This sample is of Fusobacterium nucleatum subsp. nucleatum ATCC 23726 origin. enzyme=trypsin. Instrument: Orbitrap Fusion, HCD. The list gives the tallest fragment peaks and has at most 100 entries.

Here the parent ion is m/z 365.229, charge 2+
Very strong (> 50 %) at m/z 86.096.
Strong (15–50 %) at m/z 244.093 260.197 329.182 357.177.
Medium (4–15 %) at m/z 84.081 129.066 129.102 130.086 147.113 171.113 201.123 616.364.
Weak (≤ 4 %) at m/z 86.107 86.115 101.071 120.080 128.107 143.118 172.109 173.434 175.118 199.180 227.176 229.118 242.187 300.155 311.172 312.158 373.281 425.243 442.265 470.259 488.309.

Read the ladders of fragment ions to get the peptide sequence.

Precursor record: m/z 365.229 | charge 2+ | neutral mass 728.443 Da.

From the C-terminus, the y series, with water plus one proton (19.018) as its origin:
y1 147.113: +128.095 = K
y2 260.197: +113.084 = L/I
y3 373.281: +113.084 = L/I
y4 488.309: +115.028 = D
y 616.364: +128.055 = maybe Q, or A + G; order not shown
From: last y ion; to: whole peptide (MH+); difference: 113.09 = L/I

b series | from N-terminus | start H+ (1.007):
b2 171.113: +170.106 = maybe A + V, or G + L/I; order not shown
b 357.177: +186.064 = maybe W, or A + D, or E + G; order not shown
b 470.259: +113.082 = L/I
Last b ion to whole peptide (MH+, less water): 241.18 = maybe K + L/I; order not shown

Joining the ladders at b 171.113 and y 616.364: 57.02 = G
Joining the ladders at b 171.113 and y 488.309: 71.04 = A

matched_peptide = IGADILK; calculated_mass = 728.443 Da. The mass differences alone cannot distinguish L from I.

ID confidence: confident
Fragment assignments: imm. K-NH3 = 84.08, imm. L/I = 86.10, int GA-CO = 101.07, int GA = 129.07, y1-H2O = 129.10, y1-NH3 = 130.09, a2 = 143.12, y1 = 147.11, b2 = 171.11, int IL-CO = 199.18, int DI-CO = 201.12, int IL = 227.18, int DI = 229.12, y2-H2O = 242.19, int GAD = 244.09, y2 = 260.20, int ADI = 300.16, a4 = 329.18, b4 = 357.18, y3 = 373.28, a5 = 442.27, b5 = 470.26, y4 = 488.31, y6 = 616.36